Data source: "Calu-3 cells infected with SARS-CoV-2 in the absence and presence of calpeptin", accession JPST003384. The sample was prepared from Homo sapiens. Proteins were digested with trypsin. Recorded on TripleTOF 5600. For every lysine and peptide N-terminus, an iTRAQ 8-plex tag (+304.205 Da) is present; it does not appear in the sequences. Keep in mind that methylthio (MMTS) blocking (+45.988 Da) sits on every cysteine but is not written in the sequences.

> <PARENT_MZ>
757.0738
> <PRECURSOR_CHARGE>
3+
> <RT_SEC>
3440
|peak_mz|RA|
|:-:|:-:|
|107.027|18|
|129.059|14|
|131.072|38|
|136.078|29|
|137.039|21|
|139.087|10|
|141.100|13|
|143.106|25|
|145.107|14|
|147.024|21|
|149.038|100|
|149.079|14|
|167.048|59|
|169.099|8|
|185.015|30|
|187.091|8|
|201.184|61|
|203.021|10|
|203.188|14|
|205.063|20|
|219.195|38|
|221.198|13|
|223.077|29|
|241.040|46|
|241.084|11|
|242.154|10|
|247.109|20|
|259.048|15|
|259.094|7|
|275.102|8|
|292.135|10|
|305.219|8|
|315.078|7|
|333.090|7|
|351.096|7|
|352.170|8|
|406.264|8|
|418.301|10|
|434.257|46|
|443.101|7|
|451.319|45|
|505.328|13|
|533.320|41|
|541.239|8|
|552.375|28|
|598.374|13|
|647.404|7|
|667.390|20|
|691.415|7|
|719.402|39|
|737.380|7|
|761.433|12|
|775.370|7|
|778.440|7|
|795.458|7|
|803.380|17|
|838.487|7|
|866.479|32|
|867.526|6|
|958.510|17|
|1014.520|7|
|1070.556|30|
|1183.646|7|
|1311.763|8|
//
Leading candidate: EVWFFGLQYQDTK - firm, 99%
Mods: only the fixed ones
Error: -2.0 ppm
Share of listed intensity explained: 30%
Backbone bonds with an ion: 11 of 12
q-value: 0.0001
Protein match: Moesin (MSN, P26038)
Taxon: Homo sapiens
Neutral mass: 2268.200 Da
Fragment assignments: 451.319 = y1, 552.375 = y2, 667.390 = y3, 795.458 = y4, 958.510 = y5, 434.257 = b1, 533.320 = b2, 719.402 = b3, 866.479 = b4, 1070.556 = b6, 1183.646 = b7, 778.440 = y4-NH3, 406.264 = a1, 505.328 = a2, 691.415 = a3, 136.078 = immonium Y